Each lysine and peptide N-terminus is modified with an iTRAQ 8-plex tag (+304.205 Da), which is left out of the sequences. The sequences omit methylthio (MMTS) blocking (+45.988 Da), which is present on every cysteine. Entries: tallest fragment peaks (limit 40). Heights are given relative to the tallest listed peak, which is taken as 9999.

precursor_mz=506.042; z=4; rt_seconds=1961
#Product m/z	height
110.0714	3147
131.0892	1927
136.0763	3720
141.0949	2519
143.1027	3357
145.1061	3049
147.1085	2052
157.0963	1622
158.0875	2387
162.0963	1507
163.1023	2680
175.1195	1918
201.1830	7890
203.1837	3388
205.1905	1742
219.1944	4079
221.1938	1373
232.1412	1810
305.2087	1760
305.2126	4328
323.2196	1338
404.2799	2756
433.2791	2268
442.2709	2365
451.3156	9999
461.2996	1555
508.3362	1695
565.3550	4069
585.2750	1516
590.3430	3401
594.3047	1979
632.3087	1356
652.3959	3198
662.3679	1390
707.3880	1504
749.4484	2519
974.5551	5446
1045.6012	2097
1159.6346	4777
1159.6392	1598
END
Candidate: RIPSTDANLPSGGK
Confidence: 90%
Other contenders: n/a
Chemical formula: C73[13C]14H149N25[15N]2O27 | Calculated monoisotopic mass: 2020.1527 Da | Cleavages seen: 8 of 13 | Protein: Ras-related protein Rab-22A (RAB22A, Q9UL26) | Protein positions: 165-178 | Taxon: Homo sapiens | Residues the ladder does not order: R1-D6
Annotation: 451.3156: y1 | 508.3362: y2 | 565.3550: y3 | 652.3959: y4 | 749.4484: y5 | 974.5551: b6 | 1045.6012: b7 | 1159.6392: b8 | 305.2126: cleaved tag

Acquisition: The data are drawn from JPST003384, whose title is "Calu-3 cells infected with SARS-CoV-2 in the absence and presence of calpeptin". The sample comes from Homo sapiens. Experimental condition: strain: Calu-3; material: cells. Proteolysis: trypsin. The mass spectrometer was TripleTOF 5600.